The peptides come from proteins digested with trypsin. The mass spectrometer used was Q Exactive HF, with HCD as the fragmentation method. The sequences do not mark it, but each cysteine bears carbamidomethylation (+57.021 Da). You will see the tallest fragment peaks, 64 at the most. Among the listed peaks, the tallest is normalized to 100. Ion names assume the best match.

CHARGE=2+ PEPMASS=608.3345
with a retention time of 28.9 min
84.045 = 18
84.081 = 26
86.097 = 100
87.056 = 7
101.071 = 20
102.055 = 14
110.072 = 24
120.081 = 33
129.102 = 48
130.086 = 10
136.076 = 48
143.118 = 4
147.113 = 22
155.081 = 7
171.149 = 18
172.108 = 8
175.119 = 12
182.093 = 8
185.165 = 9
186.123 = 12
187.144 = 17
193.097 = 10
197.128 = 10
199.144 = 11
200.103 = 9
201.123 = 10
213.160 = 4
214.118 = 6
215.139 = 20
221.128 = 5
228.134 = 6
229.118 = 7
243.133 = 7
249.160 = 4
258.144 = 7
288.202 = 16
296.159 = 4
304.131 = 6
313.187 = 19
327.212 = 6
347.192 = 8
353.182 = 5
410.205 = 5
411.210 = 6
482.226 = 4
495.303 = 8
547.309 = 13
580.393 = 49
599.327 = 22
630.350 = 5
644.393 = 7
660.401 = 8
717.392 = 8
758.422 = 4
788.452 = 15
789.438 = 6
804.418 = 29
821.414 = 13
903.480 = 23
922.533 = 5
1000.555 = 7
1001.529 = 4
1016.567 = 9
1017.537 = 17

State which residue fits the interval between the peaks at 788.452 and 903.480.
With a residue mass of 115.027, aspartate (D) matches the gap of 115.028.

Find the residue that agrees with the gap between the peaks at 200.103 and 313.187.
Difference 113.084, in line with leucine or isoleucine (L/I) (residue mass 113.084).

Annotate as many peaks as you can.
ion	m/z
imm L/I	86.10
y1-H2O	129.10
imm K-NH3	84.08
y9	903.48
y1	147.11
parent-H2O++	599.33
a1	101.07
b3	313.19
imm E-H2O	84.05
y8	788.45
imm E	102.06
y5	547.31
y1-NH3	130.09
y10	1016.57
b2	200.10
y6	660.40
a2	172.11
b2-H2O	182.09
y3	347.19
y2-H2O	258.14
b4-H2O	410.21
b3-NH3	296.16

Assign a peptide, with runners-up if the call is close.
QALDGAISLAEK - very high, 99%

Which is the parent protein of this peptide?
Dolichyl-diphosphooligosaccharide--protein glycosyltransferase subunit 1 (pdam_00019803, A0A3M6TRI0, Pocillopora damicornis), residues 555 to 566; number of other genes with the same peptide: 1.

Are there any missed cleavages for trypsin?
No, none.

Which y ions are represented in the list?
y1, y3, y5, y6, y8, y9 and y10.

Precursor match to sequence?
The error is +3.1 ppm relative to the theoretical m/z of 608.3326.